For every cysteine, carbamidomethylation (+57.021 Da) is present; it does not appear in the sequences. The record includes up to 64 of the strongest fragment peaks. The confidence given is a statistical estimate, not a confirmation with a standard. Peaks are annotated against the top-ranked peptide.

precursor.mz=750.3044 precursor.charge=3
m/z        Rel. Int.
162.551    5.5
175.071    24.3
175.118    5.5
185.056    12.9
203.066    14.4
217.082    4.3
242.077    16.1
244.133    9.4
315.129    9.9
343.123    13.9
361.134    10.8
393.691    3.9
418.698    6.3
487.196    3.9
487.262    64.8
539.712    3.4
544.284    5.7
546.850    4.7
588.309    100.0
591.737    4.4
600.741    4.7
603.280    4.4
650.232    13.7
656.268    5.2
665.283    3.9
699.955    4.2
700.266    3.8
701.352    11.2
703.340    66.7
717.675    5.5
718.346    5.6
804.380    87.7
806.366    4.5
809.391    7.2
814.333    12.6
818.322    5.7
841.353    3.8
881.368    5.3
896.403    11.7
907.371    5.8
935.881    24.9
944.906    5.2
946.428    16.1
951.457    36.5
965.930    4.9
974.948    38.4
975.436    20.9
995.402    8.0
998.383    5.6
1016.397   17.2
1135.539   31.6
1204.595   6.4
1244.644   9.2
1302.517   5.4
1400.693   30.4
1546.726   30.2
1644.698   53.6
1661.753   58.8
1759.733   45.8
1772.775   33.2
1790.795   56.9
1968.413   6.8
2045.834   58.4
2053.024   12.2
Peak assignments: 175.071 a2, 175.118 y1, 185.056 b2-H2O, 203.066 b2, 217.082 int(TD), 242.077 b3-H2O, 244.133 y4++, 343.123 b4-H2O, 361.134 b4, 393.691 y7-H2O++, 487.262 y4, 588.309 y5, 600.741 b12-H3PO4++, 703.340 y6, 804.380 y7, 814.333 y14-NH3++, 818.322 b8, 881.368 b17-H3PO4++, 935.881 y16-H2O++, 944.906 y16++, 946.428 y17-H3PO4++, 951.457 y8, 974.948 y18-H3PO4++, 995.402 y17++, 1016.397 b10-H3PO4, 1135.539 y10, 1302.517 y11, 1546.726 y14-H3PO4, 1644.698 y14, 1661.753 y15-H3PO4, 1759.733 y15, 1790.795 y16-H3PO4
Ranking:
1. DSGTEDGRES(ph)PSFTDTPSQR	firm
Modifications: phosphorylation on S10 | Elemental formula: C86H134N27O42P | Calculated mass: 2247.8917 Da | Precursor error: -0.2 ppm | Share of listed intensity explained: 73% | Protein match: Anion exchange protein (LOC113055022, A0A6P6KWW3) | Position in protein: 88-107 | Neutral mass: 2247.891 Da

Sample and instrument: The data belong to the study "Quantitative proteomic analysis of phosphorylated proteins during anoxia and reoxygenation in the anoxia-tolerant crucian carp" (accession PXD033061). The sample was prepared from Carassius carassius. Conditions of this sample: material: brain; extract: phosphopeptides (TiO2 enrichment). Cleavage enzyme: trypsin. The peptides were measured on Q Exactive.